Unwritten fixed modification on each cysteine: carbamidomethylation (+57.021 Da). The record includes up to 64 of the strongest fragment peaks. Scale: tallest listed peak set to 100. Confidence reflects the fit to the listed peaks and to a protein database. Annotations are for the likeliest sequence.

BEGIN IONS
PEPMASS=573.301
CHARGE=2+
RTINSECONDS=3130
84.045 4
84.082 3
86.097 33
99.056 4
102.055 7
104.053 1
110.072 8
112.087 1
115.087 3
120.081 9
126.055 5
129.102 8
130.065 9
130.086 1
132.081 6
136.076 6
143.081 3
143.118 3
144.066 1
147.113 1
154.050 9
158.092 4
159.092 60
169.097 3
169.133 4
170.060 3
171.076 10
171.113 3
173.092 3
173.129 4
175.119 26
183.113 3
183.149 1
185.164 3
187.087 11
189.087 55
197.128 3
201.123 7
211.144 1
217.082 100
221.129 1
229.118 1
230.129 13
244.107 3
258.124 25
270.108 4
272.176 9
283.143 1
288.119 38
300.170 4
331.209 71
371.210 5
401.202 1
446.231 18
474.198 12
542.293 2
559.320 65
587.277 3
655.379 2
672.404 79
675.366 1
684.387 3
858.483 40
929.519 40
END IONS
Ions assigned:
ion	m/z
y1	175.119
y3	331.209
y4	446.231
y5	559.320
y6	672.404
y7	858.483
y8	929.519
b2	217.082
b3	288.119
b4	474.198
b5	587.277
y1-NH3	158.092
y5-NH3	542.293
y6-NH3	655.379
b3-H2O	270.108
a2	189.087
int(LD-CO)	201.123
int(LD)	229.118
int(AW-CO)	230.129
int(AW)	258.124
int(WI-CO)	272.176
int(WI)	300.170
int(AWI)	371.210
imm(E-H2O)	84.045
imm(L/I)	86.097
imm(E)	102.055
imm(R-NH3)	112.087
imm(W)	159.092
Best hit: SEAWILDGVR
Assignment confidence: confident
Close rivals: -
Modifications: none | Chemical formula: C51H80N14O16 | Explained intensity: 84% | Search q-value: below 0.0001 | Source protein: Beta-ketoadipyl CoA thiolase with thiolase-like domain, phenylacetic acid metabolism (FRAAL3092, Q0RL69) | Protein positions: 2-11 | Protein's organism: Frankia alni | Neutral mass: 1144.587 Da

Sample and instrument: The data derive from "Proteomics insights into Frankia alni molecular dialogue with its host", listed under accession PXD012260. The sample material stems from Frankia alni ACN14a. The sample: strain: ACN14a. The protease here was trypsin. Analysis was carried out on Q Exactive.